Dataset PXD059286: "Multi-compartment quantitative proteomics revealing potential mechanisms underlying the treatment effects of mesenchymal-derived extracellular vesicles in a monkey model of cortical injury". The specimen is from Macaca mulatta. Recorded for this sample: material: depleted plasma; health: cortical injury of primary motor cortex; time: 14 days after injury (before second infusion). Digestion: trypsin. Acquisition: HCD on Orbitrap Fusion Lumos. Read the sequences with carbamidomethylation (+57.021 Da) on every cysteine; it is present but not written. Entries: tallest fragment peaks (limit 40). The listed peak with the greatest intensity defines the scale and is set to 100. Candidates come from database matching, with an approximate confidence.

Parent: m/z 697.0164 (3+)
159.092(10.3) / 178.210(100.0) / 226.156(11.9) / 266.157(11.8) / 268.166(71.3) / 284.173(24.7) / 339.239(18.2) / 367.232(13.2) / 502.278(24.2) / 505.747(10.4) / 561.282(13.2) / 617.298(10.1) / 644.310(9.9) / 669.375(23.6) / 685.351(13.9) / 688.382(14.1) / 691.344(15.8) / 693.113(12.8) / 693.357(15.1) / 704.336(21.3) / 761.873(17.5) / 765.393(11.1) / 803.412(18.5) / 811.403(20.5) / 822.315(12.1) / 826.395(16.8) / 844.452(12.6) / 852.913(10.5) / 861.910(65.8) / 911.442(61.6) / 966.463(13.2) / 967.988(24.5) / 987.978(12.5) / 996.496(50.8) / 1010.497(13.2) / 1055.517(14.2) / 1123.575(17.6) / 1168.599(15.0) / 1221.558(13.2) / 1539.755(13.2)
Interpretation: PGIVAEGRDDLYVSDAFHK
Estimated confidence: 99%
Modified residues: none; Intensity explained: 62%; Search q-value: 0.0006; Protein match: Antithrombin-III (SERPINC1, A0N066); Organism: Macaca mulatta; Measured neutral mass: 2088.027 Da; Specificity: one end was not made by the enzyme; Order not fixed by the main ion series: G7-D10, A16-F17, H18-K19
Annotated peaks:
159.092(10.3) = ? / 178.210(100.0) = ? / 226.156(11.9) = ? / 266.157(11.8) = ? / 268.166(71.3) = b3+ / 284.173(24.7) = y2+ / 339.239(18.2) = a4+ / 367.232(13.2) = b4+ / 502.278(24.2) = y4+ / 505.747(10.4) = b10++ / 561.282(13.2) = ? / 617.298(10.1) = y5+ / 644.310(9.9) = ? / 669.375(23.6) = ? / 685.351(13.9) = ? / 688.382(14.1) = ? / 691.344(15.8) = precursor-NH3+++ / 693.113(12.8) = ? / 693.357(15.1) = b13++ / 704.336(21.3) = y6+ / 761.873(17.5) = y13++ / 765.393(11.1) = ? / 803.412(18.5) = y7+ / 811.403(20.5) = ? / 822.315(12.1) = ? / 826.395(16.8) = y14++ / 844.452(12.6) = ? / 852.913(10.5) = y15-H2O++ / 861.910(65.8) = y15++ / 911.442(61.6) = y16++ / 966.463(13.2) = y8+ / 967.988(24.5) = y17++ / 987.978(12.5) = y18-NH3++ / 996.496(50.8) = y18++ / 1010.497(13.2) = b10+ / 1055.517(14.2) = ? / 1123.575(17.6) = b11+ / 1168.599(15.0) = ? / 1221.558(13.2) = ? / 1539.755(13.2) = ?